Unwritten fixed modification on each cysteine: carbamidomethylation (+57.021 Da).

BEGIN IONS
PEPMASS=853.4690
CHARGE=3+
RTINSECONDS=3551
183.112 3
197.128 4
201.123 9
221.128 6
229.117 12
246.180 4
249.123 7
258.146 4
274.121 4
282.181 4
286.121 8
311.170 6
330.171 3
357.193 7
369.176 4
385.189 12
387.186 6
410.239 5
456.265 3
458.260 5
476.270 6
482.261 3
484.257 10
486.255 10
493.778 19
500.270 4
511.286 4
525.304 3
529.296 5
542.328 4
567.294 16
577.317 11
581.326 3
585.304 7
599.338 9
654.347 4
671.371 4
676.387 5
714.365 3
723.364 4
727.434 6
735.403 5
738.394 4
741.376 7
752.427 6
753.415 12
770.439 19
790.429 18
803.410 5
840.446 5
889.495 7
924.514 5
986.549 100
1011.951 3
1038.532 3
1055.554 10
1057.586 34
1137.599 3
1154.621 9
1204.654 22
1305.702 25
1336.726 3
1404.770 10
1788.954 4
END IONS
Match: VETGVRKPGMVVTFAPVNVTTEVK
Reliability: 99%
Calculated monoisotopic mass: 2557.3938 Da
Precursor mass error: -3.4 ppm
Explained intensity: 72%
Protein match: Translation elongation factor EFTu-like domain-containing protein (A0A8C0TND4)
Taxon: Canis lupus
Stretches of unproven order: V1-E2, T3-G4, R6-K7, P8-M10, T21-E22, V23-K24
Matched peaks: 246.180 is y2; 476.270 is y4; 577.317 is y5; 676.387 is y6; 790.429 is y7; 889.495 is y8; 986.549 is y9; 493.778 is y9 2+; 1057.586 is y10; 529.296 is y10 2+; 1204.654 is y11; 1305.702 is y12; 1404.770 is y13; 752.427 is y14 2+; 1788.954 is y17; 229.117 is b2; 387.186 is b4; 486.255 is b5; 1055.554 is b10; 458.260 is y4-H2O; 369.176 is b4-H2O; 1038.532 is b10-NH3; 1137.599 is b11-NH3; 1336.726 is b13-H2O; 201.123 is a2; 197.128 is internal PV; 221.128 is internal TF-CO; 249.123 is internal TF; 258.146 is internal TGV; 286.121 is internal PGM; 311.170 is internal PVN; 385.189 is internal PGMV; 410.239 is internal PVNV; 484.257 is internal PGMVV; 511.286 is internal PVNVT; 585.304 is internal PGMVVT

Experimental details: The sample originates from Canis lupus lupus. Sample details: material: periodontal ligament stem cells. Peptides were produced with trypsin as the protease. The spectra were recorded on Q Exactive.